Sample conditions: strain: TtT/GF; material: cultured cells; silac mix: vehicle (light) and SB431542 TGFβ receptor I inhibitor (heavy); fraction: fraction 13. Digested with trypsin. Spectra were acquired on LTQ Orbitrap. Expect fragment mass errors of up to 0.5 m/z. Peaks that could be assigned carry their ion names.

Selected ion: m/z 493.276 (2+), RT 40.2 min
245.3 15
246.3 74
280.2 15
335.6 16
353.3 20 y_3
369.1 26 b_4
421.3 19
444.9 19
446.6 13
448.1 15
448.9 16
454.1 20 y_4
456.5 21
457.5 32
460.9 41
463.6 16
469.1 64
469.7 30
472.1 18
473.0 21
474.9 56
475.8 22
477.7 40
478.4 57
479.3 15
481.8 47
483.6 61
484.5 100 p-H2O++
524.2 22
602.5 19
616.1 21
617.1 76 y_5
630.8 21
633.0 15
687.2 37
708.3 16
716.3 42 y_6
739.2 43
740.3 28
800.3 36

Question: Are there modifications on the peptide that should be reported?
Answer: Yes. On the peptide: a heavy SILAC label on R9.

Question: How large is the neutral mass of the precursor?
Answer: 984.537 Da, found by subtracting 1.00728 from the m/z and multiplying the difference by 2.

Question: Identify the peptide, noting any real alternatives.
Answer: GIVVYTGDR[Label:13C(6)] (confidence 98%)

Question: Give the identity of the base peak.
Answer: m/z 484.5: p-H2O++, the whole peptide after loss of water.

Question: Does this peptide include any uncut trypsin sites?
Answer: Count: 0.

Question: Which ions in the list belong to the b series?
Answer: b4.

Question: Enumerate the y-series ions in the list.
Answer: y3, y4, y5 and y6.